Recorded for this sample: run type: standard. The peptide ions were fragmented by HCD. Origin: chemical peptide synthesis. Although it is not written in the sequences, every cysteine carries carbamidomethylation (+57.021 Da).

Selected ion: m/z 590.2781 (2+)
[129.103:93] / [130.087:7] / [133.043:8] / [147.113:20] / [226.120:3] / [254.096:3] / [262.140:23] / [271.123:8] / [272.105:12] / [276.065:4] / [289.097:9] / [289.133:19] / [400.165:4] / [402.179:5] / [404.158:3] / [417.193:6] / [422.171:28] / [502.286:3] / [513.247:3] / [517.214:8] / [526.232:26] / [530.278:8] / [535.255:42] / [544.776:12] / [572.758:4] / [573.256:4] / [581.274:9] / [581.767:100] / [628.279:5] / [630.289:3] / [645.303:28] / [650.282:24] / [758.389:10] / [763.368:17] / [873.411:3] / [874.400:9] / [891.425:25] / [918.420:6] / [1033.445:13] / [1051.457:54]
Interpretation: KCQIDICDK
Estimated probability: 0.99
PTMs: only the fixed ones
Chemical formula: C47H82N14O17S2
Order taken from the database: none
Assigned peaks:
ion	m/z
y1-H2O+	129.10
y1-NH3+	130.09
imm C(cam)	133.04
y1+	147.11
y2+	262.14
b2-H2O+	271.12
b2-NH3+	272.11
internal CD	276.07
internal CQ	289.10
b2+	289.13
b3-NH3+	400.17
internal CQI	402.18
y3-H2O+	404.16
b3+	417.19
y3+	422.17
b4-NH3+	513.25
y8++	526.23
b4+	530.28
y4+	535.26
parent-H2O++	581.27
parent-NH3++	581.77
b5-NH3+	628.28
b5+	645.30
y5+	650.28
b6+	758.39
y6+	763.37
y7-H2O+	873.41
y7-NH3+	874.40
y7+	891.43
b7+	918.42
b8+	1033.45
y8+	1051.46